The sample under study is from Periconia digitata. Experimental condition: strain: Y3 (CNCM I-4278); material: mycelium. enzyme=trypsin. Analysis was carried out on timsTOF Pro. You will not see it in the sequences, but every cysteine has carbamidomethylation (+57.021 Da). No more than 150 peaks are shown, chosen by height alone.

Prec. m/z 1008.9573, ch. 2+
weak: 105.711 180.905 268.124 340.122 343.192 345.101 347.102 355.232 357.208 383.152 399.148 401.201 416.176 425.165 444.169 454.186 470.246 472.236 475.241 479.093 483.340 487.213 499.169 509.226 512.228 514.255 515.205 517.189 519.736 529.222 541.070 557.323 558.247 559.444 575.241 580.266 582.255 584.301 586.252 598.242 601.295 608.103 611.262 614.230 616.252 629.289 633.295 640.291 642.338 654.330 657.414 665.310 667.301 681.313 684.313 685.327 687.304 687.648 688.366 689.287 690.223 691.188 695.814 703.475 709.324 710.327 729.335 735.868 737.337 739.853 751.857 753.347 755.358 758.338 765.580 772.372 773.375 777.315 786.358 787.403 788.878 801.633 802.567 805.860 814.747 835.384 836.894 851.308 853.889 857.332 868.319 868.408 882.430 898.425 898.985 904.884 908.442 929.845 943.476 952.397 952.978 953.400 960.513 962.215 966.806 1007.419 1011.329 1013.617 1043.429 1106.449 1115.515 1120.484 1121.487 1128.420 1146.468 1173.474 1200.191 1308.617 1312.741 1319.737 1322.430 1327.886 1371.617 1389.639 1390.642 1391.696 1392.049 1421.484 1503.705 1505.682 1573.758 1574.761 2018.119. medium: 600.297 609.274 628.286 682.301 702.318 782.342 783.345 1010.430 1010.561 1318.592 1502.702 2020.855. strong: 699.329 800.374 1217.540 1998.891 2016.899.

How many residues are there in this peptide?
It contains 18 residues.

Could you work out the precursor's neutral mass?
Using (m/z − 1.00728) × 2, the mass is 2015.900 Da.

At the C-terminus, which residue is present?
R, arginine.

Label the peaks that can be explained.
b3 at 345.101, int. VALA at 355.232, y3-NH3 at 416.176, b4 at 444.169, a5 at 487.213, b5 at 515.205, y4 at 580.266, a6 at 600.297, a6 isotope at 601.295, y10 2+ at 609.274, b6-NH3 at 611.262, b6 at 628.286, b6 isotope at 629.289, b7-H2O at 681.313, b7-NH3 at 682.301, b7 at 699.329, y5 at 709.324, y5 isotope at 710.327, y13 2+ at 751.857, b8 at 800.374, y15 2+ at 836.894, y7 at 952.397, y7 isotope at 953.400, y9 at 1120.484, y9 isotope at 1121.487, y10 at 1217.540, b13 at 1308.617, y11 at 1318.592, y12-H2O at 1371.617, y12 at 1389.639, y12 isotope at 1390.642, y13 at 1502.702, y13 isotope at 1503.705, y14 at 1573.758, y14 isotope at 1574.761, prec at 2016.899

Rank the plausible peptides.
DNDVALATPPANEEFEER
Certainty: high, 99%

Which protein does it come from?
Orotidine 5'-phosphate decarboxylase (PDIGIT_LOCUS9433, A0A9W4XWN9), residues 205 to 222.

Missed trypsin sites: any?
None were missed.

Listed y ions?
y4, y5, y7, y9, y10, y11, y12, y13, y14 and y15.

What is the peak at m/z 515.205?
m/z 515.205 is identified as b5, representing the first 5 residues (DNDVA), charge 1+.